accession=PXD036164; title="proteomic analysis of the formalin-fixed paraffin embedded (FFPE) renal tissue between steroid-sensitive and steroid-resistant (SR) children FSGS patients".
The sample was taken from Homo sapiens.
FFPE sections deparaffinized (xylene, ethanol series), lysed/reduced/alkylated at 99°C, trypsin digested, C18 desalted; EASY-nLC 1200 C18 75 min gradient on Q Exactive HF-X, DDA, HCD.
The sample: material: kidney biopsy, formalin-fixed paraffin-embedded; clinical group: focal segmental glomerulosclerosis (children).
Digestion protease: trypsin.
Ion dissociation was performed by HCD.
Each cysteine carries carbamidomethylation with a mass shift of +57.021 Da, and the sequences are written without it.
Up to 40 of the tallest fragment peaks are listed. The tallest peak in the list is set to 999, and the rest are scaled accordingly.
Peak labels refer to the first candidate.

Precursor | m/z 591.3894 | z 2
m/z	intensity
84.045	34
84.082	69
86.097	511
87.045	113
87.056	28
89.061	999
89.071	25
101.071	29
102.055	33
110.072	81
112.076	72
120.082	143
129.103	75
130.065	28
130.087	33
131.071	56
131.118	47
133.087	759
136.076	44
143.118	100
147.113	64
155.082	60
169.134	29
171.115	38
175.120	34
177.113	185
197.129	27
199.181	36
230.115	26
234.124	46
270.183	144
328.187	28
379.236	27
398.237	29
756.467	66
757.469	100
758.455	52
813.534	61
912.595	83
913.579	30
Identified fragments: 84.045 = immonium Q-NH3; 84.082 = immonium K-NH3; 86.097 = immonium L/I; 101.071 = immonium Q; 129.103 = y1-H2O; 130.087 = y1-NH3; 147.113 = y1; 270.183 = b2; 398.237 = int. VGLQ; 813.534 = y8; 912.595 = y9
Possible peptides:
  (+27.99)-LKVGLQVVAVK: 0.15
  LK(+27.99)VGLQVVAVK: 0.10
Positional isomers that this scan does not fully resolve.
Precursor neutral mass: 1180.764 Da